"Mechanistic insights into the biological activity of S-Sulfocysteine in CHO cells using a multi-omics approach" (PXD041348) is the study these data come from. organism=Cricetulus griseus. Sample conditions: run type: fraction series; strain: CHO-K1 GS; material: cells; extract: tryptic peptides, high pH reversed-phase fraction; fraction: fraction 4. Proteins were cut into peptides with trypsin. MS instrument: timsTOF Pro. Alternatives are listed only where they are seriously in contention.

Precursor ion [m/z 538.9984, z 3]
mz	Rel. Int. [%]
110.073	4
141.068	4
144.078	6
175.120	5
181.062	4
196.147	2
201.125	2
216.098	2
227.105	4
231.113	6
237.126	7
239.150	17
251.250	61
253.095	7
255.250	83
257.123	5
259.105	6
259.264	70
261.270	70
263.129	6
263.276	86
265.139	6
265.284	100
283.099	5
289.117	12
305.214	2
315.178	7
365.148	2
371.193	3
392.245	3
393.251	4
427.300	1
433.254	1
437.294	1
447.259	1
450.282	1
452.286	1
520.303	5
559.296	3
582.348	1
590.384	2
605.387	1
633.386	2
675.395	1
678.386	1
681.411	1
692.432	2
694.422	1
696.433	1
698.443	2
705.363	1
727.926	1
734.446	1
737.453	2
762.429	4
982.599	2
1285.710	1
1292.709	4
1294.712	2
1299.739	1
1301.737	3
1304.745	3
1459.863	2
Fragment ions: {"520.303": "b2", "175.120": "y1", "762.429": "b4", "392.245": "b1", "737.453": "y3-17", "633.386": "b3", "305.214": "whole tag", "982.599": "y5", "605.387": "a3"}
Suggested sequence: [TMTpro]-SQIEVFK[TMTpro]R
Certainty: fairly confident, 90%
Lower-ranked matches: none
Modified residues: a TMTpro tag on the N-terminus and a TMTpro tag on K7
Monoisotopic mass: 1613.9750 Da
Mass error: -1.0 ppm
Share of listed intensity explained: 4%
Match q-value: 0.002
Species: Cricetulus griseus
Measured neutral mass: 1613.973 Da